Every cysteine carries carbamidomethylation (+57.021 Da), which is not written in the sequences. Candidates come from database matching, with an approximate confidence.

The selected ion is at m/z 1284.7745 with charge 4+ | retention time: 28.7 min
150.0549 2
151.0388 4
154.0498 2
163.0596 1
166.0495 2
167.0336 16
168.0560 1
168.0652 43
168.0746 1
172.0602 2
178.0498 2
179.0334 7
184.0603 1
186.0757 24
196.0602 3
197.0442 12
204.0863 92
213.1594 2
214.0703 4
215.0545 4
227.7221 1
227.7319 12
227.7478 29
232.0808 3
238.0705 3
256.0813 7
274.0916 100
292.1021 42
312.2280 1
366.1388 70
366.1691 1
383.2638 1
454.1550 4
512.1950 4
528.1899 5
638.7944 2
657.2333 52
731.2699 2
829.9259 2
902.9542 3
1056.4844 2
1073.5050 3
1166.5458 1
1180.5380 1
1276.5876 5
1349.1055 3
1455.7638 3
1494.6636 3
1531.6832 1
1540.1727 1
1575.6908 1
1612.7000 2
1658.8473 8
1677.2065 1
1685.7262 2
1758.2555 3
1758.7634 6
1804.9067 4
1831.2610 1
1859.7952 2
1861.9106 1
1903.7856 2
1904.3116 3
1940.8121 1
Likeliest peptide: VLVAPPSEEANTTK carrying about 3680 Da of N-glycan of unsettled composition, high, 90%
Matched peaks:
  1073.5050 y10
  213.1594 b2
  312.2280 b3
  383.2638 b4
  1056.4844 y10-NH3
  168.0652 ox HexNAc-2H2O
  186.0757 ox HexNAc-H2O
  204.0863 ox HexNAc
  274.0916 ox NeuAc-H2O
  292.1021 ox NeuAc
  366.1388 ox HexHexNAc
  512.1950 ox HexHexNAcFuc
  528.1899 ox Hex2HexNAc
  657.2333 ox HexHexNAcNeuAc
  829.9259 Y1^2
  902.9542 Y1+Fuc^2
  1455.7638 Y0
  1658.8473 Y1
  1804.9067 Y1+Fuc
  1861.9106 Y2

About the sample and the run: The sample was digested using trypsin. Acquired with HCD fragmentation.